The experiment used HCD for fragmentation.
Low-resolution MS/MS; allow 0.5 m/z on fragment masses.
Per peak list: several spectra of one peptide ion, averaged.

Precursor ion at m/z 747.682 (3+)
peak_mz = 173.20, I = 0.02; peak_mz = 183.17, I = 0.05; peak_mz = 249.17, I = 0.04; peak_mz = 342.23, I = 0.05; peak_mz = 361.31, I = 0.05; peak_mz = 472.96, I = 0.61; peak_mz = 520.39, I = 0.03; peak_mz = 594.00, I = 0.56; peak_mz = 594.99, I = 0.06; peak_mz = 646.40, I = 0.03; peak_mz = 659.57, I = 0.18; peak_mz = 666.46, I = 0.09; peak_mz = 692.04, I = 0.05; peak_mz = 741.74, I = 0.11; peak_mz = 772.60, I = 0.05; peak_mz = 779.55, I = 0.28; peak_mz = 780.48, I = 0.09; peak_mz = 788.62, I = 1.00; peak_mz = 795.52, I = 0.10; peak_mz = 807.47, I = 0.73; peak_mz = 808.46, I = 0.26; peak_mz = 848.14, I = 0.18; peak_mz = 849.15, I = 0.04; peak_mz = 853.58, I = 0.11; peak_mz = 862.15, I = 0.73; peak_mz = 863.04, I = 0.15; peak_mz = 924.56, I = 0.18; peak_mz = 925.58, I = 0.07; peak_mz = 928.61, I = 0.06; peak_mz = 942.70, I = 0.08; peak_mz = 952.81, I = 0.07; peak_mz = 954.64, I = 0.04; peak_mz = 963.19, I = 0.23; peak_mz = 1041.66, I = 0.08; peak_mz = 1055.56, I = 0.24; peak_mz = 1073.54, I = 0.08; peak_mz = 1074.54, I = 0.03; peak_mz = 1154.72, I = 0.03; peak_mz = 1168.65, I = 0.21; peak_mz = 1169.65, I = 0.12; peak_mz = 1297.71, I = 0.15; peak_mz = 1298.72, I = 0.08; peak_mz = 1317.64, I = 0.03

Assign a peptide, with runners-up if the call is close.
RATGEEYHELMEEFMAAVK
Certainty: secure, 99%
Next best: none close

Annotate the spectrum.
666.46 y6; 795.52 y7; 924.56 y8; 1055.56 y9; 1168.65 y10; 1297.71 y11; 928.61 y15^2; 807.47 b7; 472.96 b8^2; 1073.54 b9; 594.00 b10^2; 1317.64 b11; 659.57 b11^2; 788.62 b13^2; 862.15 b14^2; 963.19 b16^2; 779.55 b13-H2O^2 or a7; 741.74 prec-H2O^3; 808.46 b7+i; 925.58 y8+i; 1074.54 b9+i; 1169.65 y10+i; 1298.72 y11+i